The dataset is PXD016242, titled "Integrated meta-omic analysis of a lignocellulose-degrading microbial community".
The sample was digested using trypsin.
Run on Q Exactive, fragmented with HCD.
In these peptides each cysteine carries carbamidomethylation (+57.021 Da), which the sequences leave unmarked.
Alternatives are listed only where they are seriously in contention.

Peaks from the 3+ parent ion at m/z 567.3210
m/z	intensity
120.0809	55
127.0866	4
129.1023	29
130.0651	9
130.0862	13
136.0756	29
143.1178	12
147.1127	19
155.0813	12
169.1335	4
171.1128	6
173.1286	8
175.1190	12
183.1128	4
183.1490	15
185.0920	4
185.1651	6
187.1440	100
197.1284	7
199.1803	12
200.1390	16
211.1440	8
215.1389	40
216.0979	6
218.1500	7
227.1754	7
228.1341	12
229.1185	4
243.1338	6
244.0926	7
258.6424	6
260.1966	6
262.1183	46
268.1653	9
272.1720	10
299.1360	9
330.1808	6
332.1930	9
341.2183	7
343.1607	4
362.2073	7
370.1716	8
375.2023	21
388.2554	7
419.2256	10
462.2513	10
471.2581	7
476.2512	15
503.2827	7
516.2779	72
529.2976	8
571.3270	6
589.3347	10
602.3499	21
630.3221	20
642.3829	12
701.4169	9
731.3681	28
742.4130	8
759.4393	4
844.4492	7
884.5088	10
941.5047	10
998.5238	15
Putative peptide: TIFNILGPLTNPSNAK
Assignment confidence: 0.99
Observed mass: 1698.941 Da | Order not shown by the fragments: T1-I2
Identified fragments: 120.0809 (imm(F)) | 127.0866 (int GP-CO) | 129.1023 (y1-H2O+) | 130.0862 (y1-NH3+) | 143.1178 (int LG-CO) | 147.1127 (y1+) | 155.0813 (int GP) | 171.1128 (int LG) | 183.1490 (int PL-CO) | 185.0920 (int PS) | 187.1440 (a2+) | 197.1284 (b2-H2O+) | 199.1803 (int IL-CO) | 200.1390 (y2-H2O+) | 211.1440 (int PL) | 215.1389 (b2+) | 216.0979 (int TN) | 218.1500 (y2+) | 227.1754 (int IL) | 228.1341 (int NI) | 258.6424 (y5++) | 262.1183 (int FN) | 268.1653 (int LGP) | 299.1360 (int NPS) | 332.1930 (y3+) | 341.2183 (int NIL) | 362.2073 (b3+) | 370.1716 (int PSNA) | 375.2023 (int IFN) | 419.2256 (y4+) | 462.2513 (y9-H2O++) | 471.2581 (y9++) | 476.2512 (b4+) | 516.2779 (y5+) | 571.3270 (b5-H2O+) | 589.3347 (b5+) | 630.3221 (y6+) | 731.3681 (y7+) | 742.4130 (b7-NH3+) | 759.4393 (b7+) | 844.4492 (y8+) | 941.5047 (y9+) | 998.5238 (y10+)